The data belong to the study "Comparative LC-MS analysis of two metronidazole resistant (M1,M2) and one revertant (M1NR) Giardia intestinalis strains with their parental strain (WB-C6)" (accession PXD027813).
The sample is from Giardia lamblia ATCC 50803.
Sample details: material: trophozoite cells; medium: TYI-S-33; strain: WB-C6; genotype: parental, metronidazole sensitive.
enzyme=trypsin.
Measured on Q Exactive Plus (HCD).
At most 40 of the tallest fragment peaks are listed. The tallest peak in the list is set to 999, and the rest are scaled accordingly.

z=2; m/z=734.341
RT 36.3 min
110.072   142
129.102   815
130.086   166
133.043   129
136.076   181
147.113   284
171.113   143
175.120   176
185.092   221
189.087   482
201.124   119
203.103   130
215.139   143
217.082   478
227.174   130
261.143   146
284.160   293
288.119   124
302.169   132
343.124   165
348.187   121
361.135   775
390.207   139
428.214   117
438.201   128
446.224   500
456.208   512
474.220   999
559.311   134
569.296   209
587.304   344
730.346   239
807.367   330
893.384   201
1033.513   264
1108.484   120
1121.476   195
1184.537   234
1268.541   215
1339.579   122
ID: KAFDIC[Carbamidomethyl]EQEAEK
Estimated confidence: 90%
Calculated mass: 1466.6711 Da; Cleavages seen: 5 of 11; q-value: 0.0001; Taxon: Giardia intestinalis; Order taken from the database: F3-I5, C6-E9, A10-E11
Annotated peaks: y1-H2O+ at 129.102 | y1-NH3+ at 130.086 | immonium C(cam) at 133.043 | y1+ at 147.113 | y7+ at 893.384 | b9+ at 1121.476 | y10+ at 1268.541 | y11+ at 1339.579